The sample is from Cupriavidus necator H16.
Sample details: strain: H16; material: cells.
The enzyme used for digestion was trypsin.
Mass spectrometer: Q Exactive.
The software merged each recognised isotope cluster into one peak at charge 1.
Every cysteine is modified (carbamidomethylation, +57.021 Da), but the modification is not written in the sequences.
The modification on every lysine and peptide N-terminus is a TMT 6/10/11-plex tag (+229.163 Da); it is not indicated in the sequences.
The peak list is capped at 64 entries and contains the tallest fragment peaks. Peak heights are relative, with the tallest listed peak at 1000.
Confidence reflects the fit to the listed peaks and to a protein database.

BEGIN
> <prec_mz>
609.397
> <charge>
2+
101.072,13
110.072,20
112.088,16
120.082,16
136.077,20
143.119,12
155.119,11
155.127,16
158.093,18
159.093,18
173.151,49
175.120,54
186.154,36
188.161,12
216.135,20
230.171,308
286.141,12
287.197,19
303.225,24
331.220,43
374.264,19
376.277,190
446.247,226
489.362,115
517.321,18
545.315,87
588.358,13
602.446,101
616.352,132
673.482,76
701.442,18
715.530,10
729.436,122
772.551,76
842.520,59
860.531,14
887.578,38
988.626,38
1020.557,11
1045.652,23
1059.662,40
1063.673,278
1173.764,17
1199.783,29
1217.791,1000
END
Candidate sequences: {"TDVALLK": "99%"}
Modifications: only the fixed ones | Chemical formula: C50[13C]8H102N10[15N]2O15 | Calculated mass: 1216.7797 Da | Intensity explained: 76% | Backbone bonds with an ion: 6 of 6 | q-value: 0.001 | Observed mass: 1216.779 Da
Ion assignments: 1217.791 = prec, 230.171 = cleaved tag, 446.247 = b2, 376.277 = y1, 616.352 = b4, 729.436 = b5, 489.362 = y2, 602.446 = y3, 545.315 = b3, 673.482 = y4, 772.551 = y5, 842.520 = b6, 331.220 = b1, 887.578 = y6, 303.225 = a1, 701.442 = a5, 517.321 = a3, 588.358 = a4, 286.141 = internal DVA